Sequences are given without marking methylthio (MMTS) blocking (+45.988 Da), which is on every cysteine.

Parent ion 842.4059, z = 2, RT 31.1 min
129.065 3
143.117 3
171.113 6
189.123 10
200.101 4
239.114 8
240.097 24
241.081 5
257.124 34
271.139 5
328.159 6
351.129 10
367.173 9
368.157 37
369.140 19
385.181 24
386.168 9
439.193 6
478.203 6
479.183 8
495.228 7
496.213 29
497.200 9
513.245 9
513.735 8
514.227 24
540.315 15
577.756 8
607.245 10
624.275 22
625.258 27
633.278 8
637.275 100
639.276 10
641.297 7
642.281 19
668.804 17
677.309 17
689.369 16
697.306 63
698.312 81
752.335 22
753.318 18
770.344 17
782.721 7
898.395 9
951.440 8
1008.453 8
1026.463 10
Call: QEQQQQQQQQAAAVA, probability 99%
PTMs: none
Formula: C67H110N24O27
Precursor error: +0.0 ppm
Matched intensity: 44%
Backbone bonds with an ion: 7 of 14
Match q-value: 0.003
From protein: Bromodomain-containing protein 4 (BRD4, O60885)
Position in protein: 1291-1305
Order not fixed by the main ion series: Q1-Q3, Q9-A13, V14-A15
Peak assignments:
189.123 → y2
386.168 → b3
514.227 → b4
642.281 → b5
770.344 → b6
898.395 → b7
1026.463 → b8
171.113 → y2-H2O
240.097 → b2-H2O
241.081 → b2-NH3
368.157 → b3-H2O
369.140 → b3-NH3
496.213 → b4-H2O
497.200 → b4-NH3
624.275 → b5-H2O
625.258 → b5-NH3
752.335 → b6-H2O
753.318 → b6-NH3
1008.453 → b8-H2O
271.139 → int QAA
328.159 → int QQA
385.181 → int QQQ
513.245 → int QQQQ

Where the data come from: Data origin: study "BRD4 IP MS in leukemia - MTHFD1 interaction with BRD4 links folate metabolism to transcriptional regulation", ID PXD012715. The origin of the sample is Homo sapiens. The sample: material: nuclear extract of leukemia cells; extract: BRD4 immunopurification, on-bead digest. Enzymatic digestion was performed using trypsin. Data were collected with HCD fragmentation on Q Exactive.